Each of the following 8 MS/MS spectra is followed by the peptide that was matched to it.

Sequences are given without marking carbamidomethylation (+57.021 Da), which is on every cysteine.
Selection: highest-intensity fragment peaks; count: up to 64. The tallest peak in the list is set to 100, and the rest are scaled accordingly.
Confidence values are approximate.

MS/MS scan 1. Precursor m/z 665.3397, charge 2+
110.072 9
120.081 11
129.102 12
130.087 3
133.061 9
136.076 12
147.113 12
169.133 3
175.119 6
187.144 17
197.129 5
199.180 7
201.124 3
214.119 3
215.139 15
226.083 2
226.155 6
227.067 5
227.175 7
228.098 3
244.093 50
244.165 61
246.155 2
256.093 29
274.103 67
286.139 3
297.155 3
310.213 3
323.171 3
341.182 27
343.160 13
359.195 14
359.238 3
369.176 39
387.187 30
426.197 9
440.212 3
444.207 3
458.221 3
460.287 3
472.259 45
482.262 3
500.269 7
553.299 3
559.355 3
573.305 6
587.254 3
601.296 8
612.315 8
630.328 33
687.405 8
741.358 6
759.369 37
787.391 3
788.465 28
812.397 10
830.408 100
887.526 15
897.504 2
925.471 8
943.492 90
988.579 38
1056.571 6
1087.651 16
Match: GDTILAEGTPMPK
Confidence: 99%
Peak identities:
110.072 9 ?
120.081 11 ?
129.102 12 y1-H2O
130.087 3 y1-NH3
133.061 9 ?
136.076 12 ?
147.113 12 y1
169.133 3 ?
175.119 6 ?
187.144 17 internal TI-CO
197.129 5 internal TI-H2O
199.180 7 internal IL-CO
201.124 3 ?
214.119 3 ?
215.139 15 internal TI
226.083 2 ?
226.155 6 y2-H2O
227.067 5 ?
227.175 7 internal IL
228.098 3 ?
244.093 50 ?
244.165 61 y2
246.155 2 ?
256.093 29 b3-H2O
274.103 67 b3
286.139 3 ?
297.155 3 ?
310.213 3 ?
323.171 3 ?
341.182 27 ?
343.160 13 ?
359.195 14 a4
359.238 3 ?
369.176 39 b4-H2O
387.187 30 b4
426.197 9 ?
440.212 3 ?
444.207 3 ?
458.221 3 ?
460.287 3 ?
472.259 45 y4
482.262 3 b5-H2O
500.269 7 b5
553.299 3 b6-H2O
559.355 3 ?
573.305 6 y5
587.254 3 ?
601.296 8 ?
612.315 8 y6-H2O
630.328 33 y6
687.405 8 ?
741.358 6 y7-H2O
759.369 37 y7
787.391 3 ?
788.465 28 ?
812.397 10 y8-H2O
830.408 100 y8
887.526 15 ?
897.504 2 ?
925.471 8 ?
943.492 90 y9
988.579 38 ?
1056.571 6 y10
1087.651 16 ?

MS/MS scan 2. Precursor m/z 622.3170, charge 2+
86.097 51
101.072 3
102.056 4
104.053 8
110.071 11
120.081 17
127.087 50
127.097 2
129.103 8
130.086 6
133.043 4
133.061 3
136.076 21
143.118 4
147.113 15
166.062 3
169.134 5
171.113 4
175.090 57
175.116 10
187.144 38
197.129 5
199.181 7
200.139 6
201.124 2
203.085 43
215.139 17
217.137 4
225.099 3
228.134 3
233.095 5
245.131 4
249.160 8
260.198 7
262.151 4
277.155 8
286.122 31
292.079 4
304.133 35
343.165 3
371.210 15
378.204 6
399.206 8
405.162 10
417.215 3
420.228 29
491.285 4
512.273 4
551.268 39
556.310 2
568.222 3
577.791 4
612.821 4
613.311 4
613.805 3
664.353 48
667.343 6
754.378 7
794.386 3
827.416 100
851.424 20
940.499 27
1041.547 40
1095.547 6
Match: AMTLYLMCLK
Confidence: 99%
Peak identities:
86.097 51 Imm-L/I
101.072 3 ?
102.056 4 ?
104.053 8 Imm-M
110.071 11 ?
120.081 17 ?
127.087 50 ?
127.097 2 ?
129.103 8 y1-H2O
130.086 6 y1-NH3
133.043 4 Imm-C(cam)
133.061 3 ?
136.076 21 Imm-Y
143.118 4 ?
147.113 15 y1
166.062 3 ?
169.134 5 ?
171.113 4 ?
175.090 57 a2
175.116 10 ?
187.144 38 internal TL-CO
197.129 5 internal TL-H2O
199.181 7 ?
200.139 6 ?
201.124 2 ?
203.085 43 b2
215.139 17 internal TL
217.137 4 internal LM-CO
225.099 3 ?
228.134 3 ?
233.095 5 internal MT
245.131 4 internal LM
249.160 8 internal LY-CO
260.198 7 y2
262.151 4 ?
277.155 8 internal LY
286.122 31 b3-H2O
292.079 4 internal MC
304.133 35 b3
343.165 3 ?
371.210 15 ?
378.204 6 internal TLY
399.206 8 b4-H2O
405.162 10 internal LMC
417.215 3 b4
420.228 29 y3
491.285 4 internal TLYL
512.273 4 y8-H2O^2+
551.268 39 y4
556.310 2 ?
568.222 3 internal YLMC
577.791 4 y9-H2O^2+
612.821 4 ?
613.311 4 prec-H2O^2+
613.805 3 prec-NH3^2+
664.353 48 y5
667.343 6 ?
754.378 7 ?
794.386 3 ?
827.416 100 y6
851.424 20 ?
940.499 27 y7
1041.547 40 y8
1095.547 6 ?

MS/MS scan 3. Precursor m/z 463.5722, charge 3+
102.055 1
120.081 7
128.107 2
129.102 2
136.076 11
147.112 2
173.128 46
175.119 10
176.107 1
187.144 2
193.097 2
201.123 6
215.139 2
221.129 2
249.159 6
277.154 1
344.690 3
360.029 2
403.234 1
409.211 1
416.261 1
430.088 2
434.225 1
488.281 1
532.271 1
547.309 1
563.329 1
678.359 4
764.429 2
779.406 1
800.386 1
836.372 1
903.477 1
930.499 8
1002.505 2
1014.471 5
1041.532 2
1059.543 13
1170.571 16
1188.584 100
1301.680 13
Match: SIEELERELDR
Confidence: 99%
Peak identities:
102.055 1 Imm-E
120.081 7 ?
128.107 2 ?
129.102 2 ?
136.076 11 ?
147.112 2 ?
173.128 46 a2
175.119 10 y1
176.107 1 ?
187.144 2 ?
193.097 2 ?
201.123 6 b2
215.139 2 ?
221.129 2 ?
249.159 6 ?
277.154 1 ?
344.690 3 y5^2+
360.029 2 ?
403.234 1 y3
409.211 1 y6^2+
416.261 1 ?
430.088 2 ?
434.225 1 ?
488.281 1 ?
532.271 1 y4
547.309 1 ?
563.329 1 ?
678.359 4 ?
764.429 2 ?
779.406 1 ?
800.386 1 y6-NH3
836.372 1 ?
903.477 1 ?
930.499 8 y7
1002.505 2 ?
1014.471 5 ?
1041.532 2 y8-H2O
1059.543 13 y8
1170.571 16 y9-H2O
1188.584 100 y9
1301.680 13 y10

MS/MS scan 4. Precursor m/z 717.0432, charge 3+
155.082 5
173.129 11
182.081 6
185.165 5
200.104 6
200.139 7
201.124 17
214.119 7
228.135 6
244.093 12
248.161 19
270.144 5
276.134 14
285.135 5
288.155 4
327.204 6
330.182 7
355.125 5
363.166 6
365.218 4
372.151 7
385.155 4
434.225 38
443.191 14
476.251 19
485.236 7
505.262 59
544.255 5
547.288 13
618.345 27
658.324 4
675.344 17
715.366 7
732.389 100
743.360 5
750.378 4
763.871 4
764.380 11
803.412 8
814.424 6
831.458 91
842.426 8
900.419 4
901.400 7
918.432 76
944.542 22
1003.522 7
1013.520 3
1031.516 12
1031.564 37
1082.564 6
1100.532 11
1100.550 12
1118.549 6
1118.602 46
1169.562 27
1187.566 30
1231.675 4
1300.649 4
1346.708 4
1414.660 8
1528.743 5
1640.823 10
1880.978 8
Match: LSFQAQQDLSSLVNIAGETK
Confidence: 99%
Peak identities:
155.082 5 ?
173.129 11 a2
182.081 6 ?
185.165 5 ?
200.104 6 internal QA
200.139 7 internal NI-CO
201.124 17 b2
214.119 7 internal VN
228.135 6 internal NI
244.093 12 internal QD
248.161 19 y2
270.144 5 internal LSS-H2O
276.134 14 internal FQ
285.135 5 ?
288.155 4 internal LSS
327.204 6 internal LVN
330.182 7 b3-H2O
355.125 5 ?
363.166 6 internal SFQ
365.218 4 ?
372.151 7 internal QQD
385.155 4 ?
434.225 38 y4
443.191 14 internal AQQD
476.251 19 b4
485.236 7 internal QQDL
505.262 59 y5
544.255 5 ?
547.288 13 b5
618.345 27 y6
658.324 4 b6-NH3
675.344 17 b6
715.366 7 y7-NH3
732.389 100 y7
743.360 5 ?
750.378 4 ?
763.871 4 ?
764.380 11 ?
803.412 8 b7
814.424 6 y8-NH3
831.458 91 y8
842.426 8 ?
900.419 4 b8-H2O
901.400 7 b8-NH3
918.432 76 b8
944.542 22 y9
1003.522 7 a9
1013.520 3 ?
1031.516 12 b9
1031.564 37 ?
1082.564 6 ?
1100.532 11 b10-H2O
1100.550 12 ?
1118.549 6 b10
1118.602 46 y11
1169.562 27 ?
1187.566 30 b11-H2O
1231.675 4 ?
1300.649 4 b12-H2O
1346.708 4 y13
1414.660 8 ?
1528.743 5 ?
1640.823 10 ?
1880.978 8 ?

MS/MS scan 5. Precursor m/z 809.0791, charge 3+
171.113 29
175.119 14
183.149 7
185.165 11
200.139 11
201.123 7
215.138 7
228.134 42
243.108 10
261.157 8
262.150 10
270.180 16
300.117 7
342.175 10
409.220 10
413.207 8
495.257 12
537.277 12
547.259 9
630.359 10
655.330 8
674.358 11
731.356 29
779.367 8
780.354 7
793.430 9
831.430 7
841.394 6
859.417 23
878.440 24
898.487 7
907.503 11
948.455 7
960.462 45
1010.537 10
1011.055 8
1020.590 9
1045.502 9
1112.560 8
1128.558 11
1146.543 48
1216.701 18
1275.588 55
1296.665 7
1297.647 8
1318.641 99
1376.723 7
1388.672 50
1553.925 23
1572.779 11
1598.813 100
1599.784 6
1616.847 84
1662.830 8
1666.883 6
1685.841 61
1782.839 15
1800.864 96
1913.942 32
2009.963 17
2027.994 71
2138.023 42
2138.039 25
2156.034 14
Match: GIVQNIDSPILEWTQGHQFSR
Confidence: 99%
Peak identities:
171.113 29 b2
175.119 14 y1
183.149 7 ?
185.165 11 ?
200.139 11 internal VQ-CO
201.123 7 ?
215.138 7 ?
228.134 42 internal VQ
243.108 10 internal QN
261.157 8 ?
262.150 10 y2
270.180 16 b3
300.117 7 internal DSP
342.175 10 internal VQN
409.220 10 y3
413.207 8 ?
495.257 12 b5-NH3
537.277 12 y4
547.259 9 ?
630.359 10 ?
655.330 8 ?
674.358 11 ?
731.356 29 y6
779.367 8 ?
780.354 7 ?
793.430 9 ?
831.430 7 ?
841.394 6 ?
859.417 23 y7
878.440 24 ?
898.487 7 ?
907.503 11 ?
948.455 7 ?
960.462 45 y8
1010.537 10 ?
1011.055 8 ?
1020.590 9 ?
1045.502 9 ?
1112.560 8 ?
1128.558 11 ?
1146.543 48 y9
1216.701 18 ?
1275.588 55 y10
1296.665 7 ?
1297.647 8 ?
1318.641 99 ?
1376.723 7 ?
1388.672 50 y11
1553.925 23 ?
1572.779 11 ?
1598.813 100 y13
1599.784 6 ?
1616.847 84 ?
1662.830 8 ?
1666.883 6 ?
1685.841 61 y14
1782.839 15 y15-H2O
1800.864 96 y15
1913.942 32 y16
2009.963 17 y17-H2O
2027.994 71 y17
2138.023 42 ?
2138.039 25 y18-H2O
2156.034 14 y18

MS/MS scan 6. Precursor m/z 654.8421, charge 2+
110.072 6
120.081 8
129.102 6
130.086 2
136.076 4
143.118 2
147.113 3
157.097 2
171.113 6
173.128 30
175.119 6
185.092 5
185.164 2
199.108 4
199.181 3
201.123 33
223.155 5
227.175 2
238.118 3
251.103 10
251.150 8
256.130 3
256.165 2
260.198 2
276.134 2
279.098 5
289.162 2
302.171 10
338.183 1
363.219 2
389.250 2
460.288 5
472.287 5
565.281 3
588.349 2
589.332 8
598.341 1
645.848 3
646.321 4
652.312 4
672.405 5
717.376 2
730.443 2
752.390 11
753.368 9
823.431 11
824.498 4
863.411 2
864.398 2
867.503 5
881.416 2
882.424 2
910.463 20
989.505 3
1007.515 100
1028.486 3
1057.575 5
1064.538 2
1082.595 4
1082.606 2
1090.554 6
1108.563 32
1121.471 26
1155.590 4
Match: SITPSAYEATLR
Confidence: 99%
Peak identities:
110.072 6 ?
120.081 8 ?
129.102 6 ?
130.086 2 ?
136.076 4 Imm-Y
143.118 2 ?
147.113 3 ?
157.097 2 internal PS-CO
171.113 6 internal TP-CO
173.128 30 a2
175.119 6 y1
185.092 5 internal PS
185.164 2 ?
199.108 4 internal TP
199.181 3 ?
201.123 33 b2
223.155 5 ?
227.175 2 ?
238.118 3 internal PSA-H2O
251.103 10 ?
251.150 8 ?
256.130 3 internal PSA
256.165 2 ?
260.198 2 ?
276.134 2 ?
279.098 5 ?
289.162 2 ?
302.171 10 b3
338.183 1 ?
363.219 2 ?
389.250 2 y3
460.288 5 y4
472.287 5 ?
565.281 3 ?
588.349 2 ?
589.332 8 y5
598.341 1 ?
645.848 3 ?
646.321 4 ?
652.312 4 ?
672.405 5 ?
717.376 2 ?
730.443 2 ?
752.390 11 y6
753.368 9 ?
823.431 11 y7
824.498 4 ?
863.411 2 ?
864.398 2 ?
867.503 5 ?
881.416 2 ?
882.424 2 ?
910.463 20 y8
989.505 3 y9-H2O
1007.515 100 y9
1028.486 3 ?
1057.575 5 ?
1064.538 2 ?
1082.595 4 ?
1082.606 2 ?
1090.554 6 y10-H2O
1108.563 32 y10
1121.471 26 ?
1155.590 4 ?

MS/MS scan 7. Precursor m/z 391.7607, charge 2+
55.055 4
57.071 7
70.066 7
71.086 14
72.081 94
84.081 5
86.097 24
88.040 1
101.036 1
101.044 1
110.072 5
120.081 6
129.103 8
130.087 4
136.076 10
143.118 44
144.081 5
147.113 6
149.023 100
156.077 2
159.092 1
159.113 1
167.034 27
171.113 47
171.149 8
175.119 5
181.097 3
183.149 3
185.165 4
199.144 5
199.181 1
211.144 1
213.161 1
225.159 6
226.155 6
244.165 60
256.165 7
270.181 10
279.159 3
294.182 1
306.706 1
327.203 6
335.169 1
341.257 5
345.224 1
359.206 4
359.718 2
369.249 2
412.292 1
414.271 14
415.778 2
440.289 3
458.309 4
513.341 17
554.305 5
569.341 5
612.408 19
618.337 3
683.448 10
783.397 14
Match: VAVVGIPK
Confidence: 99%
Peak identities:
55.055 4 ?
57.071 7 ?
70.066 7 Imm-P
71.086 14 ?
72.081 94 Imm-V
84.081 5 Imm-K-NH3
86.097 24 Imm-L/I
88.040 1 ?
101.036 1 ?
101.044 1 ?
110.072 5 ?
120.081 6 ?
129.103 8 y1-H2O
130.087 4 y1-NH3
136.076 10 ?
143.118 44 a2
144.081 5 ?
147.113 6 y1
149.023 100 ?
156.077 2 ?
159.092 1 ?
159.113 1 ?
167.034 27 ?
171.113 47 b2
171.149 8 internal VV-CO
175.119 5 ?
181.097 3 ?
183.149 3 internal IP-CO
185.165 4 ?
199.144 5 internal VV
199.181 1 ?
211.144 1 internal IP
213.161 1 ?
225.159 6 ?
226.155 6 y2-H2O
244.165 60 y2
256.165 7 internal VVG
270.181 10 b3
279.159 3 ?
294.182 1 ?
306.706 1 y6^2+
327.203 6 internal AVVG
335.169 1 ?
341.257 5 a4
345.224 1 ?
359.206 4 ?
359.718 2 ?
369.249 2 b4
412.292 1 ?
414.271 14 y4
415.778 2 ?
440.289 3 ?
458.309 4 ?
513.341 17 y5
554.305 5 ?
569.341 5 ?
612.408 19 y6
618.337 3 ?
683.448 10 y7
783.397 14 ?

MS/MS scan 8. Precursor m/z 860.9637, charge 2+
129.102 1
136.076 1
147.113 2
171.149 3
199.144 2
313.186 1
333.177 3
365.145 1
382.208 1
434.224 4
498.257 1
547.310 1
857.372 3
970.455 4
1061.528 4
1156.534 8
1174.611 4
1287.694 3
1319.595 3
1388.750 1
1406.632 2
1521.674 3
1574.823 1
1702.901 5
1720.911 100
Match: FVREELGTELLTGEK
Confidence: 90%
Peak identities:
129.102 1 y1-H2O
136.076 1 ?
147.113 2 y1
171.149 3 ?
199.144 2 ?
313.186 1 ?
333.177 3 y3
365.145 1 ?
382.208 1 ?
434.224 4 y4
498.257 1 ?
547.310 1 y5
857.372 3 ?
970.455 4 ?
1061.528 4 b9
1156.534 8 ?
1174.611 4 b10
1287.694 3 b11
1319.595 3 ?
1388.750 1 b12
1406.632 2 ?
1521.674 3 ?
1574.823 1 ?
1702.901 5 ?
1720.911 100 prec

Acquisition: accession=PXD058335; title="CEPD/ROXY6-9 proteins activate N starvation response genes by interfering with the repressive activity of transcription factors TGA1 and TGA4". In terms of species, the sample is from Arabidopsis thaliana. The proteins were cleaved with trypsin. Analysis was carried out on Q Exactive HF. Peaks come from MaxQuant's processed lists, in which most multiply charged fragments are given as 1+.